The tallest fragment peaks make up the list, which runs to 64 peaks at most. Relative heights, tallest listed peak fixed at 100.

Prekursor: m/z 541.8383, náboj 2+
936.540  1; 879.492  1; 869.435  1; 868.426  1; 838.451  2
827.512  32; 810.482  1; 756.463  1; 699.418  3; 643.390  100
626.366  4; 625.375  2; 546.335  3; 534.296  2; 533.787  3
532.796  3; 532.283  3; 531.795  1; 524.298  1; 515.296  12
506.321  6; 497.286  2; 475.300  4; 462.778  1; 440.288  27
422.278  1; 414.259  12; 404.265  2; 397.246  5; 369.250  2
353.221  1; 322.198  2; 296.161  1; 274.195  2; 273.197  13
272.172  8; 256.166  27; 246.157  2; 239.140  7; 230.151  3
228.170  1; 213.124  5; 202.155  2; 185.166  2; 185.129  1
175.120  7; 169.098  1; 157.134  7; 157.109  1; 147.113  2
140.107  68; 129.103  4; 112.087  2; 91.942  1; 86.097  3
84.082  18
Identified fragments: y1 +K = 147.113, y3 +TR = 404.265, y4 +A = 475.300, y5 +A = 546.335, y6 +P = 643.390, y6²⁺ = 322.198, y7 +K[+56.0262] = 827.512, y7²⁺ = 414.259, y8²⁺ +K[+56.0262] = 506.321, b2 +AK[+56.0262] = 256.166, b3 +K[+56.0262] = 440.288, y1-H2O = 129.103, y6-H2O = 625.375, y6-NH3 = 626.366, y7-NH3 = 810.482, b2-NH3 = 239.140, b3-H2O = 422.278, a2 = 228.170, int PA = 169.098, int K[+56.0262]PA = 353.221, int K[+56.0262]K[+56.0262] = 369.250, int PAATR = 497.286, imm. K-NH3 = 84.082, imm. R-NH3 = 112.087
Putative IDs:
  AK[+56.0262]K[+56.0262]PAATRK [highly likely]
Mods: propionylation on K2 and propionylation on K3
Calculated mass: 1081.6608 Da
Precursor error: +1.2 ppm
Explained intensity: 61%
Measured neutral mass: 1081.662 Da

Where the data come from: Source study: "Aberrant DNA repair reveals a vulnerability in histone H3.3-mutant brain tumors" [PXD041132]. This one is from Homo sapiens. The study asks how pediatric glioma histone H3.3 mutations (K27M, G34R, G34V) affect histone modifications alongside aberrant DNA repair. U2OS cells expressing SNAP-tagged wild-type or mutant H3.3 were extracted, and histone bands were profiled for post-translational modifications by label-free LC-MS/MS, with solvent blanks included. Experimental condition: strain: U2OS; material: cells (histone gel bands from total extract). Proteins were cut into peptides with trypsin. Instrument: Q Exactive HF; fragmentation: HCD.